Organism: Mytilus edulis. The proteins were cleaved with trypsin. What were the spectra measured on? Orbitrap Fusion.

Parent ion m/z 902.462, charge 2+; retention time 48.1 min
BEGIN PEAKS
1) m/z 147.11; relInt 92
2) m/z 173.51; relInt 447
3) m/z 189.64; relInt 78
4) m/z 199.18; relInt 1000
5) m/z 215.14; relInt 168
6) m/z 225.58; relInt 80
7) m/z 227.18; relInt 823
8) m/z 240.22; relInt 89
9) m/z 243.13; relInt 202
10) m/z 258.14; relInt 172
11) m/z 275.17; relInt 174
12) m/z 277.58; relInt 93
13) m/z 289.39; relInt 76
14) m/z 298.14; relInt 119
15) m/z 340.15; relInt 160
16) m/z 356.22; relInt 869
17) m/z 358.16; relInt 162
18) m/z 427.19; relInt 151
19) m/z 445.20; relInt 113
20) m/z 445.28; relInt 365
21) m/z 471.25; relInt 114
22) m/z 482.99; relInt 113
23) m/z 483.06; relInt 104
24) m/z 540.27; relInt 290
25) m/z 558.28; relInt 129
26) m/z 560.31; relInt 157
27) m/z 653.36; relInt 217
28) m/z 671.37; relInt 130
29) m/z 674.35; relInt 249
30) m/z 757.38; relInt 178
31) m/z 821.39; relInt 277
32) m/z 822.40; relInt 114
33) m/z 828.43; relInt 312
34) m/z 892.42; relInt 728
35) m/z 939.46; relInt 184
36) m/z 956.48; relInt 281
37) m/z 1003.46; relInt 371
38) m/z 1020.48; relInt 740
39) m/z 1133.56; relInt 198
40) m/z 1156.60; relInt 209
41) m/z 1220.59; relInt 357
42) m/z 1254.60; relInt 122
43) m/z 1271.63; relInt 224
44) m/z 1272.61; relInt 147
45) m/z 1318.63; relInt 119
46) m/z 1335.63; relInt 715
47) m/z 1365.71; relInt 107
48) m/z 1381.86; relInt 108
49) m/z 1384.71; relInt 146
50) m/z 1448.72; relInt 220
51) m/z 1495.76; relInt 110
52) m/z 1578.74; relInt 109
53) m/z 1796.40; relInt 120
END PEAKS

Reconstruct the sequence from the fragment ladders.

The precursor m/z of 902.462 at charge 2+ translates to a neutral mass of 1802.909 Da.

y ions: C-terminus first, starting mass water plus a proton (19.018):
y1 147.11: +128.09 = K
y2 275.17: +128.06 = Q
y4 445.28: +170.11 = a gap that may be A + V, or G + L/I (this step gives no order)
y5 560.31: +115.03 = D
y6 674.35: +114.04 = N
y7 821.39: +147.04 = M(+15.99)
y8 892.42: +71.03 = A
y9 1020.48: +128.06 = Q
y10 1133.56: +113.08 = L/I
y11 1220.59: +87.03 = S
y12 1335.63: +115.04 = D
y13 1448.72: +113.09 = L/I
Interval from the last y ion to the full peptide (MH+): 355.20 = a gap, not read here

b series (read from the N-terminus; start 1.007, a proton):
b2 227.18: +226.17 = perhaps L/I + L/I
b3 356.22: +129.04 = E
b? 671.37: +315.15 = a gap, not read here

So far the sequence reads (226.17 Da)ELDSLQAM[Oxidation]ND(170.11 Da)QK, with masses in place of the unread parts. I and L are not distinguished.

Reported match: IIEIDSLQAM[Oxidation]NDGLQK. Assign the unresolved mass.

Gap 226.17 -> II (226.168)
Gap 170.11 -> GL (170.106)
Its calculated mass is 1802.908 Da, and the precursor gives 1802.909.

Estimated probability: 99%
Peak assignments: y1 at 147.11, y2 at 275.17, y4 at 445.28, y5 at 560.31, y6 at 674.35, y7 at 821.39, y8 at 892.42, y9 at 1020.48, y10 at 1133.56, y11 at 1220.59, y12 at 1335.63, y13 at 1448.72, b2 at 227.18, b3 at 356.22, b6 at 671.37, y2-NH3 at 258.14, y8-CH4SO at 828.43, y9-CH4SO at 956.48, y9-NH3 at 1003.46, y10-H2O²⁺ at 558.28, y11-CH4SO at 1156.60, y12-CH4SO at 1271.63, y13-CH4SO at 1384.71, b6-H2O at 653.36, a2 at 199.18, int IE-CO at 215.14, int IE at 243.13, int EID-H2O at 340.15, int EID at 358.16, int IEID at 471.25